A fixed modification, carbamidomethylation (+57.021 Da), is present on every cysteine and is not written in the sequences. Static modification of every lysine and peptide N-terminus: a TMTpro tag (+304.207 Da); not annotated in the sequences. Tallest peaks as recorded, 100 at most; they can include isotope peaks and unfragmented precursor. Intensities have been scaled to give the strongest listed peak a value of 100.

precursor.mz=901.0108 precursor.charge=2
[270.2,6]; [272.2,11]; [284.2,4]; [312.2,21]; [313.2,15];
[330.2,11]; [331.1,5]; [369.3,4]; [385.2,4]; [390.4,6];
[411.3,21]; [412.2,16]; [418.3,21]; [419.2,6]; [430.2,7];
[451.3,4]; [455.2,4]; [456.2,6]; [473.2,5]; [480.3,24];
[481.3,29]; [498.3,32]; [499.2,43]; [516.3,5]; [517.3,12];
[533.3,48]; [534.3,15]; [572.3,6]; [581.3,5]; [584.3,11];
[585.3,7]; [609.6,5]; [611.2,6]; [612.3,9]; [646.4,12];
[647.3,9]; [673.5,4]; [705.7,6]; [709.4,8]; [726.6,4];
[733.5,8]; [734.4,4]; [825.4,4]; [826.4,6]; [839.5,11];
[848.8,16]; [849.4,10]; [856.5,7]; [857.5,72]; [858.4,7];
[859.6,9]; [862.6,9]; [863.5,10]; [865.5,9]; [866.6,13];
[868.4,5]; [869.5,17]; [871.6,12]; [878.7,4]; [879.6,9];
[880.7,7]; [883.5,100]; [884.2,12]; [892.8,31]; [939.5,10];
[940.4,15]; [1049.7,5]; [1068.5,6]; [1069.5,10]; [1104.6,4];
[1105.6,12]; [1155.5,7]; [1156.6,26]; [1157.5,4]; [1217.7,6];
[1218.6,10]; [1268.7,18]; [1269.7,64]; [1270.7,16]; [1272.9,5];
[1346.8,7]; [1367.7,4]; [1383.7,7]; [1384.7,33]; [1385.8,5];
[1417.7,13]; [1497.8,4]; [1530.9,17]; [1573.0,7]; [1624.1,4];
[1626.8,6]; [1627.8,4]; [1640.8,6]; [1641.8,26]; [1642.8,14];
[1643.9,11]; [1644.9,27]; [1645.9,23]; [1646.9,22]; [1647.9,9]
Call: LDLSENQIQAIPR
Confidence: 90%
Calculated mass: 1800.0066 Da | Explained intensity: 18% | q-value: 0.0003 | Organism: Homo sapiens
Fragment assignments:
272.2  y2
385.2  y3
456.2  y4
584.3  y5
825.4  y7
939.5  y8
1068.5  y9
1155.5  y10
1268.7  y11
1383.7  y12
418.3  b1
533.3  b2
646.4  b3
733.5  b4
862.6  b5
1104.6  b7
1217.7  b8
1626.8  b12
390.4  a1
419.2  b1 isotope
534.3  b2 isotope
734.4  b4 isotope
1627.8  b12 isotope

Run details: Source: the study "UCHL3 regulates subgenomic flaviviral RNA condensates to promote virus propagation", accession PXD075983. Sampled organism(s): Homo sapiens. Digestion enzyme: trypsin. The peptide ions were fragmented by CID; the mass spectrometer was Q Exactive HF. Fragment m/z values are accurate only to about 0.5.